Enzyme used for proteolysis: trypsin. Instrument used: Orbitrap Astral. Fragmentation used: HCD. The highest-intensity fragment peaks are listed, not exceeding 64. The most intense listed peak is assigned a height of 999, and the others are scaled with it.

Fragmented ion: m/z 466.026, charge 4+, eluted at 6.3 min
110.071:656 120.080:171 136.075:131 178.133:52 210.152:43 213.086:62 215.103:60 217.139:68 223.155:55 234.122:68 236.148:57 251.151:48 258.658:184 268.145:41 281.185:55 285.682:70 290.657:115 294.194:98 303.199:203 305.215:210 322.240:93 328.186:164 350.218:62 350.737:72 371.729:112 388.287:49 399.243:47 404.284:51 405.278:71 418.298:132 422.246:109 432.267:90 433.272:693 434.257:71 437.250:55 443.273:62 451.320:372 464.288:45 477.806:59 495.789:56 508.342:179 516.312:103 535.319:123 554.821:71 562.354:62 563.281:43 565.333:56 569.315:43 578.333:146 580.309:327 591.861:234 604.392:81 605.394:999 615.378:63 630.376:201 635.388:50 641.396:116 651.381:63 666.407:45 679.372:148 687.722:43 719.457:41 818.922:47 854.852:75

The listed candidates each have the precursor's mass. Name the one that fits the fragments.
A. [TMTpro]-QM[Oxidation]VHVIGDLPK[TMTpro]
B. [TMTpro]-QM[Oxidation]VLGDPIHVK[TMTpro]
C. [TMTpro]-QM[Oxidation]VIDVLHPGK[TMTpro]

C ([TMTpro]-QM[Oxidation]VIDVLHPGK[TMTpro]).

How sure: 0.99
Annotation: y1 at 451.320; y2 at 508.342; y3 at 605.394; y3++ at 303.199; y4++ at 371.729; y6++ at 477.806; y7++ at 535.319; y8++ at 591.861; y9++ at 641.396; b1 at 433.272; b2 at 580.309; b3 at 679.372; b2-CH4SO at 516.312; b2-NH3 at 563.281; b3-CH4SO at 615.378; a1 at 405.278; a3 at 651.381; DV internal at 215.103; LH-CO internal at 223.155; LH internal at 251.151; VID internal at 328.186; VLH internal at 350.218; immonium H at 110.071; cleaved tag at 305.215